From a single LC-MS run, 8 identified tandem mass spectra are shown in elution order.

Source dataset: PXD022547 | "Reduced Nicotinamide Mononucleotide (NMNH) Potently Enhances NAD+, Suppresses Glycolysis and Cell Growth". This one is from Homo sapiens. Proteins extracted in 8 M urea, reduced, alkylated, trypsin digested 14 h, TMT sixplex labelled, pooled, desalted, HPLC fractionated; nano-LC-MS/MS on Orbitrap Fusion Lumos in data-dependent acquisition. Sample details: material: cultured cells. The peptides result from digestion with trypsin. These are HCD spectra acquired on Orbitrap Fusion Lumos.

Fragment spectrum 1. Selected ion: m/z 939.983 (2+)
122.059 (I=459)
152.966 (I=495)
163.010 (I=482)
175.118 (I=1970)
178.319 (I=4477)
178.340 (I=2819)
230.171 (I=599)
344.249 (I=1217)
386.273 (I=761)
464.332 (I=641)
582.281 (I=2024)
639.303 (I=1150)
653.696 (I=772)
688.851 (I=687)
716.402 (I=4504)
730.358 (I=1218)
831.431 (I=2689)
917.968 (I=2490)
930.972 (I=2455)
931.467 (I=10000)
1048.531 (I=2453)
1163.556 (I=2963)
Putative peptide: (+229.16)-RFNTANDDNVTQVR (90%)
Fragment assignments: 175.118 (y1+), 230.171 (intact tag), 386.273 (b1+), 582.281 (b8++), 639.303 (b9++), 688.851 (b10++), 716.402 (y6+), 730.358 (b11-H2O++), 831.431 (y7+), 930.972 (prec-H2O++), 931.467 (prec-NH3++), 1048.531 (b7+), 1163.556 (b8+)

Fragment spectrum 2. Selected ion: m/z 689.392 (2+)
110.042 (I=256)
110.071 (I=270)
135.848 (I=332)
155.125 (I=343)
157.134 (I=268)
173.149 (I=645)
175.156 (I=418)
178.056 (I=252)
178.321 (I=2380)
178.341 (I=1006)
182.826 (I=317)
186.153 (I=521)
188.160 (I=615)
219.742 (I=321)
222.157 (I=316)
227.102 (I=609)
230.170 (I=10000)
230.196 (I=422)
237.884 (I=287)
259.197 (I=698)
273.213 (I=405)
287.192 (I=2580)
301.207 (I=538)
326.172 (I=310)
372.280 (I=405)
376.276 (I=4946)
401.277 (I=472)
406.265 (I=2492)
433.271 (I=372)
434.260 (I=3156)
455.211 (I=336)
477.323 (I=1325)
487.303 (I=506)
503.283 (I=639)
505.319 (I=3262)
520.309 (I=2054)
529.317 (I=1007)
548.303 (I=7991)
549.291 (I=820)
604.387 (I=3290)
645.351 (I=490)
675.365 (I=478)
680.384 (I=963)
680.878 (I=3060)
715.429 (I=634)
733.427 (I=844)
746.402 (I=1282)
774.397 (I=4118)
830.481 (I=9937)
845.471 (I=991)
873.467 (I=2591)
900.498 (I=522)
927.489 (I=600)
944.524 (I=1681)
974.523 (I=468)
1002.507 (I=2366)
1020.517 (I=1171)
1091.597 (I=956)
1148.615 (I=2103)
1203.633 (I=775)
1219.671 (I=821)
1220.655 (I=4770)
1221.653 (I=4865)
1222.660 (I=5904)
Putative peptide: (+229.16)-GFNPEVEK(+229.16) (99%)
Fragment assignments: 227.102 (int PE), 230.170 (intact tag), 259.197 (a1+), 287.192 (b1+), 326.172 (int PEV), 376.276 (y1+), 406.265 (a2+), 434.260 (b2+), 455.211 (int PEVE), 487.303 (y2-H2O+), 505.319 (y2+), 520.309 (a3+), 548.303 (b3+), 604.387 (y3+), 645.351 (b4+), 680.384 (prec-H2O++), 680.878 (prec-NH3++), 733.427 (y4+), 746.402 (a5+), 774.397 (b5+), 830.481 (y5+), 845.471 (a6+), 873.467 (b6+), 944.524 (y6+), 1002.507 (b7+), 1091.597 (y7+)

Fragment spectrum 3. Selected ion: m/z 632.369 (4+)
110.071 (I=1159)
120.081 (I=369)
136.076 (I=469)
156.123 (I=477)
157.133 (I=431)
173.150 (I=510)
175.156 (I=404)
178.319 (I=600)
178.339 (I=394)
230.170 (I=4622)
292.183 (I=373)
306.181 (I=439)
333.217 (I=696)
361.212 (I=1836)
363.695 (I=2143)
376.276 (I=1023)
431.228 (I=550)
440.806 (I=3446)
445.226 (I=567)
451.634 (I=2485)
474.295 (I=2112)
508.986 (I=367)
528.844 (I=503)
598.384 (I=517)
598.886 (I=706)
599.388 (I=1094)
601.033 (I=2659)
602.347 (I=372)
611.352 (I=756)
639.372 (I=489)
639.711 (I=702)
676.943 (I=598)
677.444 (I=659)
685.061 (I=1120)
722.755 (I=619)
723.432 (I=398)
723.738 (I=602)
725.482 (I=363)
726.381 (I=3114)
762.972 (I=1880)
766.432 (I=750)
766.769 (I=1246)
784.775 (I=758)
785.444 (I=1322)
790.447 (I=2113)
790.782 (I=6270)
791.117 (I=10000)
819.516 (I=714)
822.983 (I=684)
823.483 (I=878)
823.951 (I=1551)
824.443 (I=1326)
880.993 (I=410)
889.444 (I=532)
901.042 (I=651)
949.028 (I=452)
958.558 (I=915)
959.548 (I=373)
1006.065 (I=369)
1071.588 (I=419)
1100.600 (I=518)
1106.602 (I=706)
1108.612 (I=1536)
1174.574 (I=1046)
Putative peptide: (+229.16)-MLHDYIGDK(+229.16)DFK(+229.16)K(+229.16) (99%)
Fragment assignments: 110.071 (immonium H), 120.081 (immonium F), 136.076 (immonium Y), 230.170 (intact tag), 306.181 (b3++), 333.217 (a1+), 361.212 (b1+), 363.695 (b4++), 376.276 (y1+), 440.806 (y3++), 445.226 (b5++), 451.634 (y5+++), 474.295 (b2+), 508.986 (y7+++), 601.033 (y9+++), 611.352 (b3+), 639.372 (y10+++), 639.711 (y10+++ isotope), 676.943 (y5++), 677.444 (y5++ isotope), 685.061 (y11+++), 722.755 (y12+++), 726.381 (b4+), 762.972 (y7++), 819.516 (y8++), 889.444 (b5+), 901.042 (y9++), 958.558 (y10++), 1174.574 (b8+)

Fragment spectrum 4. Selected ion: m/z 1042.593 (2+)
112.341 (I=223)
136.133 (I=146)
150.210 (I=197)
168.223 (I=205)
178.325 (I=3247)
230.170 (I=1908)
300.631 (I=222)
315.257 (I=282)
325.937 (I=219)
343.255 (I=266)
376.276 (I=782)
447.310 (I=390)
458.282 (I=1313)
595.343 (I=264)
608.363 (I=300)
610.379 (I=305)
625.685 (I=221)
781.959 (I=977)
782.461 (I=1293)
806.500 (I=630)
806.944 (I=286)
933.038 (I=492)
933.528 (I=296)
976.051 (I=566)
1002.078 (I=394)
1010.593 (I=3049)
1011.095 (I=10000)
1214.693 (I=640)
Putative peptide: (+229.16)-LDHK(+229.16)FDLM(+15.99)YAK(+229.16) (90%)
Fragment assignments: 230.170 (intact tag), 315.257 (a1+), 343.255 (b1+), 376.276 (y1+), 447.310 (y2+), 458.282 (b2+), 595.343 (b3+), 610.379 (y3+), 806.500 (y5-CH4SO+), 1010.593 (prec-CH4SO++), 1214.693 (b6+)

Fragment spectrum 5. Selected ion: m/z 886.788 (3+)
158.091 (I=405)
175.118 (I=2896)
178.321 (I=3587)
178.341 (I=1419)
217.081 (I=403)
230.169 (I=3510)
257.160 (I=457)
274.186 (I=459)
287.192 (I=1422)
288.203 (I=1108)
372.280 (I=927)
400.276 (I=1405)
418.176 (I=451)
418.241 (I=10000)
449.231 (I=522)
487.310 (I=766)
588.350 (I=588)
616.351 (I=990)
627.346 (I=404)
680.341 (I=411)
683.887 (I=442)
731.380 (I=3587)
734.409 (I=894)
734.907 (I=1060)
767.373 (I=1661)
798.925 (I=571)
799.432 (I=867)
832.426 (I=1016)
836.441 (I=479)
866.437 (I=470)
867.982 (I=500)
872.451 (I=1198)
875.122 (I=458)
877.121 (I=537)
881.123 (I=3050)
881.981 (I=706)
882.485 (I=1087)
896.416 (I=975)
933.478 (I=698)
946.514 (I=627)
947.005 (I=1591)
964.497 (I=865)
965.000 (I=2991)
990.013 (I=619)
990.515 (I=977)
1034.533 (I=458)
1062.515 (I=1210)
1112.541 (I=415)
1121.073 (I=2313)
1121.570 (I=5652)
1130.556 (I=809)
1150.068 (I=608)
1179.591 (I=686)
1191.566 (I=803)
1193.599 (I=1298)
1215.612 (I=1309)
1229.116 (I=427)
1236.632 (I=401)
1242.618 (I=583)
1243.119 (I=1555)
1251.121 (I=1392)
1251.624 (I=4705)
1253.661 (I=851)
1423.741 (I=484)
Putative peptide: (+229.16)-GLSEDTTEETLK(+229.16)ESFDGSVR (99%)
Fragment assignments: 158.091 (y1-NH3+), 175.118 (y1+), 217.081 (int SE), 230.169 (intact tag), 257.160 (y2-NH3+), 274.186 (y2+), 287.192 (b1+), 372.280 (a2+), 400.276 (b2+), 418.241 (y4+), 487.310 (b3+), 616.351 (b4+), 627.346 (y9++), 680.341 (y6+), 683.887 (y10++), 731.380 (b5+), 734.409 (y11++), 734.907 (y11++ isotope), 767.373 (y7+), 798.925 (y12++), 799.432 (y12++ isotope), 832.426 (b6+), 881.123 (prec-NH3+++), 881.981 (b12++), 882.485 (b12++ isotope), 896.416 (y8+), 933.478 (b7+), 946.514 (b13++), 964.497 (y15++), 990.013 (b14++), 990.515 (b14++ isotope), 1062.515 (b8+), 1112.541 (b16-NH3++), 1121.073 (b16++), 1121.570 (b16++ isotope), 1191.566 (b9+), 1236.632 (y9-NH3+), 1242.618 (b19++), 1243.119 (b19++ isotope), 1253.661 (y9+)

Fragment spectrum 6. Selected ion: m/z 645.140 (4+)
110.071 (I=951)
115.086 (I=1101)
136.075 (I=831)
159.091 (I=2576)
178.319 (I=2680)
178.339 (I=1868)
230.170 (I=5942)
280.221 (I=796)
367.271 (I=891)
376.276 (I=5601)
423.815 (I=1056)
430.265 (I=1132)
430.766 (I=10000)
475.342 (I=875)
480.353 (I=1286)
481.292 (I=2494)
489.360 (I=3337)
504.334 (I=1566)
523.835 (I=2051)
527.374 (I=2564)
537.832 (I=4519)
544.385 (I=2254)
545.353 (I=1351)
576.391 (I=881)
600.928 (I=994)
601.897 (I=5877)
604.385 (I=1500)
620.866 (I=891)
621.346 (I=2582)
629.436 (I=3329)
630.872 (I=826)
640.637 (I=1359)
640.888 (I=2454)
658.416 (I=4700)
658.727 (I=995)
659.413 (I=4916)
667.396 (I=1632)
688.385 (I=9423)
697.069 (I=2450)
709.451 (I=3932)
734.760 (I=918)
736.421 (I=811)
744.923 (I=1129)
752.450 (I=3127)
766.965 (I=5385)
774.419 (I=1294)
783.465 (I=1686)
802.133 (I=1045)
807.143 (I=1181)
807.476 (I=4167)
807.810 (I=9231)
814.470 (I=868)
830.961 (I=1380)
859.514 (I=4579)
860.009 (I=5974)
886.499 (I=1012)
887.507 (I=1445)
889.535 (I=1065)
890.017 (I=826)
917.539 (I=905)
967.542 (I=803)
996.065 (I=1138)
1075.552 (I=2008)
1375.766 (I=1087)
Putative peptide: (+229.16)-K(+229.16)SADTLWDIQK(+229.16)DLK(+229.16) (99%)
Fragment assignments: 159.091 (immonium W), 230.170 (intact tag), 376.276 (y1+), 430.766 (b4++), 481.292 (b5++), 489.360 (y2+), 537.832 (b6++), 545.353 (y5++), 601.897 (y6++), 604.385 (y3+), 630.872 (b7++), 640.637 (prec-H2O++++), 640.888 (prec-NH3++++), 658.727 (b11+++), 659.413 (y7++), 688.385 (b8++), 697.069 (b12+++), 734.760 (b13+++), 736.421 (b9-NH3++), 744.923 (b9++), 752.450 (y8++), 859.514 (y10++), 860.009 (y10++ isotope), 996.065 (y13++), 1375.766 (b8+)

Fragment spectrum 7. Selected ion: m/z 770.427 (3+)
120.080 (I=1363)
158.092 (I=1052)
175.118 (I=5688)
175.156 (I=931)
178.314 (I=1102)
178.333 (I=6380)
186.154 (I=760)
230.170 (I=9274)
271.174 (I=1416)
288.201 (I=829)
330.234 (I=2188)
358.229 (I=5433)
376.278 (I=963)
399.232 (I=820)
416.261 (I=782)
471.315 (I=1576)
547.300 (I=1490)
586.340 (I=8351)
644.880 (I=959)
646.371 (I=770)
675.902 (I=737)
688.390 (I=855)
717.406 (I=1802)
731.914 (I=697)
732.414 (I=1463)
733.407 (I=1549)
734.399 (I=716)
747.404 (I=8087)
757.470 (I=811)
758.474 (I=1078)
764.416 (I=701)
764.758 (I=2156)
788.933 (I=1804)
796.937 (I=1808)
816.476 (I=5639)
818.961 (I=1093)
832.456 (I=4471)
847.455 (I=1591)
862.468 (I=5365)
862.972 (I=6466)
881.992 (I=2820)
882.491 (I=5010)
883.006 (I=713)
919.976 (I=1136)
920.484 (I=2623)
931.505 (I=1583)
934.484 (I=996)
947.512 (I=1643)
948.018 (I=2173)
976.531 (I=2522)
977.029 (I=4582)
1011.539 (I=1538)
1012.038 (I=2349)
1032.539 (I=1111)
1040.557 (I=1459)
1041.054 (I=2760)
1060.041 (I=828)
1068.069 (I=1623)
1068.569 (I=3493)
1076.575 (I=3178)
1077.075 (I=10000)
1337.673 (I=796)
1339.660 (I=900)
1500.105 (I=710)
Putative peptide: (+229.16)-QLDFNSSK(+229.16)DVAVMQLR (99%)
Fragment assignments: 120.080 (immonium F), 158.092 (y1-NH3+), 175.118 (y1+), 230.170 (intact tag), 271.174 (y2-NH3+), 288.201 (y2+), 330.234 (a1+), 358.229 (b1+), 399.232 (y3-NH3+), 416.261 (y3+), 471.315 (b2+), 547.300 (y4+), 586.340 (b3+), 644.880 (y9++), 646.371 (y5+), 688.390 (y10++), 717.406 (y6+), 731.914 (y11++), 733.407 (b4+), 747.404 (b9++), 764.416 (prec-H2O+++), 764.758 (prec-NH3+++), 788.933 (y12++), 796.937 (b10++), 816.476 (y7+), 832.456 (b11++), 847.455 (b5+), 862.468 (y13++), 862.972 (y13++ isotope), 881.992 (b12++), 882.491 (b12++ isotope), 919.976 (y14++), 931.505 (y8+), 934.484 (b6+), 947.512 (b13++), 948.018 (b13++ isotope), 976.531 (y15++), 977.029 (y15++ isotope), 1011.539 (b14++), 1012.038 (b14++ isotope), 1068.069 (b15++), 1068.569 (b15++ isotope)

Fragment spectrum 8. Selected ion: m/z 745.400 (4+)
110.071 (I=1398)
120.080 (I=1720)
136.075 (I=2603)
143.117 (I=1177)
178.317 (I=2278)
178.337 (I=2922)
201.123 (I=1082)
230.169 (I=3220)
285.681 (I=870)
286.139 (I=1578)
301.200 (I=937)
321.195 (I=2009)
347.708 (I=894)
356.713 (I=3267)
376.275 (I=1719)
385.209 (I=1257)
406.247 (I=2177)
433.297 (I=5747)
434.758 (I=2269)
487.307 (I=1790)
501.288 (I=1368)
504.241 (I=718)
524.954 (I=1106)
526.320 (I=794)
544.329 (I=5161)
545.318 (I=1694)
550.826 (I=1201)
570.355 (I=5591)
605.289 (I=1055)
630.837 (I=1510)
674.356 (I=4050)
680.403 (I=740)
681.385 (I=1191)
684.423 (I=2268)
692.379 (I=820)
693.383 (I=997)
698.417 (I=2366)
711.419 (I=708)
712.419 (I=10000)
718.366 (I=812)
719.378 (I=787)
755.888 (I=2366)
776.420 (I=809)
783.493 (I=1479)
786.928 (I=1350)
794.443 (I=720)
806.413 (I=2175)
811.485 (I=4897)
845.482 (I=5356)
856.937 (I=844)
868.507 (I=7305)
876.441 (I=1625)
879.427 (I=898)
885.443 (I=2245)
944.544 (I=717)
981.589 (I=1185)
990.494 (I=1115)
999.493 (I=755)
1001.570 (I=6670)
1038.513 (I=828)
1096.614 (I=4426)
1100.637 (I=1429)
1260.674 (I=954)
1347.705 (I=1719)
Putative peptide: (+42.01)-SK(+229.16)GPAVGIDLGTTYSC(+57.02)VGVFQHGK(+229.16) (99%)
Fragment assignments: 110.071 (immonium H), 120.080 (immonium F), 136.075 (immonium Y), 230.169 (intact tag), 285.681 (y3++), 286.139 (int GID), 321.195 (b4++), 347.708 (b5-H2O++), 356.713 (b5++), 376.275 (y1+), 385.209 (int VGID), 406.247 (b6++), 433.297 (y2+), 434.758 (b7++), 487.307 (b2+), 501.288 (y7++), 526.320 (b3-H2O+), 544.329 (b3+), 550.826 (y8++), 570.355 (y3+), 630.837 (y9++), 674.356 (y10++), 680.403 (y4-H2O+), 681.385 (y4-NH3+), 684.423 (a5+), 698.417 (y4+), 712.419 (b5+), 755.888 (y11++), 783.493 (a6+), 806.413 (y12++), 811.485 (b6+), 845.482 (y5+), 856.937 (y13++), 868.507 (b7+), 876.441 (y14-H2O++), 885.443 (y14++), 944.544 (y6+), 981.589 (b8+), 990.494 (y16-H2O++), 999.493 (y16++), 1001.570 (y7+), 1096.614 (b9+), 1100.637 (y8+), 1260.674 (y9+), 1347.705 (y10+)